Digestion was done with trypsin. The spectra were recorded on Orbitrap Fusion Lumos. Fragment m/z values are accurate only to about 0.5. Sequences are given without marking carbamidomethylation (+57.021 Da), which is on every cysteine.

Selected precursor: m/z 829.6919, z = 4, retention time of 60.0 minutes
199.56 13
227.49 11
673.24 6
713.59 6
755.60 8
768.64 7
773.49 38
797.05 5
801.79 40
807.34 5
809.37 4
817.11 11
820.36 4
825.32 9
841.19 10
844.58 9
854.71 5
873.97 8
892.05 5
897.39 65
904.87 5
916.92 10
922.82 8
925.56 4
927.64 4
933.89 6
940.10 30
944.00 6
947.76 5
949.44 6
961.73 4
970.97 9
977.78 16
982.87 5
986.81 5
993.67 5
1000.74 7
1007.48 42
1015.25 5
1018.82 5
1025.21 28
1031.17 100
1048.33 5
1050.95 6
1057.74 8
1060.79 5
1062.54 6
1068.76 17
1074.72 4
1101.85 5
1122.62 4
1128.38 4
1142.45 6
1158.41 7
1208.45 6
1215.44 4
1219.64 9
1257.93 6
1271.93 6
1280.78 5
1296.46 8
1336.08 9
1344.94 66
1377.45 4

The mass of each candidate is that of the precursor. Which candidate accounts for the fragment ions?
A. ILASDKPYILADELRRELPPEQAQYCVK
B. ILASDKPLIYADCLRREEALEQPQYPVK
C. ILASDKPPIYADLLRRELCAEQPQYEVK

A

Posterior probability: 98%
Assigned peaks: 825.32 [p-H2O++++]; 841.19 [b15-H2O++]; 873.97 [b23+++]; 916.92 [b24+++]; 944.00 [y15++]; 970.97 [b25+++]; 1101.85 [y18++]; 1122.62 [y9+]; 1158.41 [y19++]; 1219.64 [y10+]; 1296.46 [y21++]; 1336.08 [y22-H2O++ or y22-NH3++]; 1344.94 [y22++]